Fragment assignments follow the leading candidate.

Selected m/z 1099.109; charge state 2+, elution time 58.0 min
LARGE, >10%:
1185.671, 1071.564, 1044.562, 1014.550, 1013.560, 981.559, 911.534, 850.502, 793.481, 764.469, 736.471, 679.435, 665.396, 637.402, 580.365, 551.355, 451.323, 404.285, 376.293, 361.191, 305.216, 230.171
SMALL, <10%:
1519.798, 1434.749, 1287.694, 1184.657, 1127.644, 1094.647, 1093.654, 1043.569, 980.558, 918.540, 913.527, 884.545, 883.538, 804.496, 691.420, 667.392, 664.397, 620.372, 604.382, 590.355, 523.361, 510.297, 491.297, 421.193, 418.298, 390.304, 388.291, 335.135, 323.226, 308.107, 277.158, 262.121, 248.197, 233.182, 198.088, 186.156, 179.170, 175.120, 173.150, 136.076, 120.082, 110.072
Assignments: y(1)+ +K[TMTpro] = 451.323 | y(2)+ +E = 580.365 | y(3)+ +V = 679.435 | y(4)+ +N = 793.481 | y(5)+ +G = 850.502 | y(6)+ +Y = 1013.560 | b(1)+ +[TMTpro]-V = 404.285 | b(2)+ +F = 551.355 | b(3)+ +N = 665.396 | b(4)+ +V = 764.469 | b(5)+ +F = 911.534 | b(6)+ +C[Carbamidomethyl] = 1071.564 | b(7)+ +L = 1184.657 | a(1)+ = 376.293 | a(2)+ = 523.361 | a(3)+ = 637.402 | a(4)+ = 736.471 | a(5)+ = 883.538 | a(6)+ = 1043.569 | internal FN = 262.121 | internal LY = 277.158 | internal FC[Carbamidomethyl] = 308.107 | internal YGN = 335.135 | internal FNV = 361.191 | internal FC[Carbamidomethyl]L = 421.193 | immonium F = 120.082 | immonium Y = 136.076 | whole tag = 305.216 | a(5)+ iso1 = 884.545
First choice: [TMTpro]-VFNVFC[Carbamidomethyl]LYGNVEK[TMTpro]
How sure: high, 99%
Other possibilities: nothing close
PTMs: a TMTpro tag on the N-terminus, carbamidomethylation on C6 and a TMTpro tag on K13
Molecular formula: C90[13C]14H159N19[15N]4O26S
Calculated mass: 2196.1898 Da
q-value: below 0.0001
Order taken from the database: none

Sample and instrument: Sample source (organism): Mus musculus. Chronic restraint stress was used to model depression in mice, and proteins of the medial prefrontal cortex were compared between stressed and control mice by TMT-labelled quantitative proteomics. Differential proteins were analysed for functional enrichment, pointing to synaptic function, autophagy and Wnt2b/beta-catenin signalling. The proteins underwent trypsin digestion. Measured on Orbitrap Fusion Lumos.